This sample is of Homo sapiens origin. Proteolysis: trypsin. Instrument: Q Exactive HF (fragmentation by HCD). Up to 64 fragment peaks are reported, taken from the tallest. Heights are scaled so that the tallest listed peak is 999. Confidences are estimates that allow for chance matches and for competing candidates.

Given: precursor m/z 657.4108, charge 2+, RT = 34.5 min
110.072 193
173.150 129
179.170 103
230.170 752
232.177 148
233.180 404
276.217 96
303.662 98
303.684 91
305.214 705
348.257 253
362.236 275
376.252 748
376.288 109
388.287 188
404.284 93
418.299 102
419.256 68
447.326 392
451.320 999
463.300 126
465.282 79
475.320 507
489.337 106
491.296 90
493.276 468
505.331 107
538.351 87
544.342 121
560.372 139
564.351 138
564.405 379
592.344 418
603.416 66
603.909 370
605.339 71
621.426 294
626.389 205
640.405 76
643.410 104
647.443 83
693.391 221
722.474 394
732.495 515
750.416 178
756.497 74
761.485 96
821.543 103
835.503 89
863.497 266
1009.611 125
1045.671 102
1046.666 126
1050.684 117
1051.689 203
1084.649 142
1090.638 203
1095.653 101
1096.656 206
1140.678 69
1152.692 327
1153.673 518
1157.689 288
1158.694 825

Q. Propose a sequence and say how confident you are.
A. [TMTpro]-GMVTGLK[TMTpro] - near certain

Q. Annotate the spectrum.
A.
305.214 tag ion
362.236 b1
451.320 y1
465.282 a2
493.276 b2
564.351 a3
564.405 y2
592.344 b3
603.416 y3-H2O
621.426 y3
693.391 b4
722.474 y4
750.416 b5
821.543 y5
835.503 a6
863.497 b6